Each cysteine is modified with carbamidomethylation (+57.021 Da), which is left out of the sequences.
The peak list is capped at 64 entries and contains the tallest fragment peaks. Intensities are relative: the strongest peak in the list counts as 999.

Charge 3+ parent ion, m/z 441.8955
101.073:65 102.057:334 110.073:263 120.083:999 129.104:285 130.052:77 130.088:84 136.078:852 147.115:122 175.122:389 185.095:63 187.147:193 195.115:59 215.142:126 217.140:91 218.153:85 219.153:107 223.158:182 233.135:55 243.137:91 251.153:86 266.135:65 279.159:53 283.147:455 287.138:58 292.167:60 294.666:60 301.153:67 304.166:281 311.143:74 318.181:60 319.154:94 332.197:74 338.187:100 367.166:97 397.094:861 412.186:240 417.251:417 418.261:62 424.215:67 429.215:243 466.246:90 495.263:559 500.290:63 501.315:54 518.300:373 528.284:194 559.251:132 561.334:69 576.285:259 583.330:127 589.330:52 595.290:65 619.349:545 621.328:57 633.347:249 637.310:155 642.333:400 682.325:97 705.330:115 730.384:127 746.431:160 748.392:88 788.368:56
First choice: KGDQFETTIER
Confidence in the match: firm
Mods: none | Calculated mass: 1322.6466 Da | Error: +13.6 ppm | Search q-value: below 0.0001 | Observed mass: 1322.665 Da
What each peak is:
101.073: Imm-Q
102.057: Imm-E
120.083: Imm-F
175.122: y1
283.147: b3-H2O
287.138: y2-NH3
301.153: b3
304.166: y2
412.186: b4-NH3
417.251: y3
429.215: b4
500.290: y4-H2O
518.300: y4
576.285: b5
619.349: y5
705.330: b6
730.384: y6-H2O
748.392: y6
788.368: b7-H2O

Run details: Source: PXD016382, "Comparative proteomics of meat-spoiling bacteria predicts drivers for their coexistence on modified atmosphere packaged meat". Sample conditions: material: bacterial cells; medium: meat simulation medium; time: exponential growth phase. The enzyme used for digestion was trypsin. Acquired on Q Exactive HF-X with HCD.